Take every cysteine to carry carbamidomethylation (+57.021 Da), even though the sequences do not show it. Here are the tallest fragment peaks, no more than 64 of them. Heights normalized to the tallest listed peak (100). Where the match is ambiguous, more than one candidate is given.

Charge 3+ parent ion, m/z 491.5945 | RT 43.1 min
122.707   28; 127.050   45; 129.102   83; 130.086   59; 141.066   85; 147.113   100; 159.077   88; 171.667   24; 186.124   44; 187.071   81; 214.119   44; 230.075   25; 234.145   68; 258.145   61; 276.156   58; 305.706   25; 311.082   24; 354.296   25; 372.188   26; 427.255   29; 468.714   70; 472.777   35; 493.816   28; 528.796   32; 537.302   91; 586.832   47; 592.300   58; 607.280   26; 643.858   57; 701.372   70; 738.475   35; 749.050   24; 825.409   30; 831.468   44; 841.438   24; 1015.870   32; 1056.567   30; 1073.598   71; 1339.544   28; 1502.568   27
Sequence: ADNVEIARQSIEK [secure, 99%]
Chemical formula: C61H105N19O23 | Precursor mass error: -0.9 ppm | Bond coverage: 8 of 12 | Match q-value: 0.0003 | Protein match: Kinesin-like protein KIF20B isoform X1 (LOC113499871, A0A7E5W7P1) | Species: Trichoplusia ni | Order taken from the database: A7-I11
Peak labels:
ion	m/z
y1-H2O	129.102
y1-NH3	130.086
y1	147.113
a2	159.077
int. NV-CO	186.124
b2	187.071
int. NV	214.119
y2-H2O	258.145
y2	276.156
y8++	472.777
y9++	537.302
y10++	586.832
y11++	643.858
y12++	701.372
y7	831.468
y9-NH3	1056.567
y9	1073.598

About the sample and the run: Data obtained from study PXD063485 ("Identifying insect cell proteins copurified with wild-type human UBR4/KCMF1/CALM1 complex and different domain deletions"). organism=Trichoplusia ni. Sample details: strain: High Five cells; material: purified recombinant human UBR4/KCMF1/CALM1 complex with copurified insect proteins; extract: HisTrap affinity and size-exclusion purification. Digested with trypsin. Tandem mass spectra were obtained on Orbitrap Exploris 480 by means of HCD fragmentation.